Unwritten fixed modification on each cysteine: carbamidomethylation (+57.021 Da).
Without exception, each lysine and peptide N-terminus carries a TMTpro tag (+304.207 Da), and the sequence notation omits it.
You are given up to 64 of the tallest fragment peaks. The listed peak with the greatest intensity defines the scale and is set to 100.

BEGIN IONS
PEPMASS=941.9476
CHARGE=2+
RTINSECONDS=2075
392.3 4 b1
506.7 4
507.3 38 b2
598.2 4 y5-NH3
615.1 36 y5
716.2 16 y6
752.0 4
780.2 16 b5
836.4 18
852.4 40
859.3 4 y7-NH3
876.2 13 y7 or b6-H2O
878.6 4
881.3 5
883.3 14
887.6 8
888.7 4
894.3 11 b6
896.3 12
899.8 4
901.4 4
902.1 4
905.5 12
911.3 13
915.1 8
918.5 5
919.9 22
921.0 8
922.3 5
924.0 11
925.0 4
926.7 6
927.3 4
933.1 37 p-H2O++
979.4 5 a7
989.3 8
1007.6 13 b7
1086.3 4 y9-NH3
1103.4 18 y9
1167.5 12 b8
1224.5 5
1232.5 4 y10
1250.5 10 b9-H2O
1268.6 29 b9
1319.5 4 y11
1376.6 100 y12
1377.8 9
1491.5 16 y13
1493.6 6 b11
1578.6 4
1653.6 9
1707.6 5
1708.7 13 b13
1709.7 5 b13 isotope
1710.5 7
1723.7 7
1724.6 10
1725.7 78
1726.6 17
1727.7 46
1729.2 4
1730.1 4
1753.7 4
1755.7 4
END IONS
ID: SDGSENLCTPQQSR (99%)
PTMs: only the fixed ones; Calculated monoisotopic mass: 1881.8811 Da; Precursor error: -0.3 ppm; Backbone bonds with an ion: 11 of 13; Protein match: Pericentriolar material 1 protein (PCM1, Q15154); Location: 869-882; Observed mass: 1881.881 Da; Order not fixed by the main ion series: P10-Q11, Q12-S13

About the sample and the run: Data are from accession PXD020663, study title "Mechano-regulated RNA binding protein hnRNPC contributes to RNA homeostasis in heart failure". Derived from Homo sapiens. Proteolysis: trypsin. Fragment spectra were generated by CID and measured on Orbitrap Fusion Lumos. Fragment tolerance: 0.5 m/z.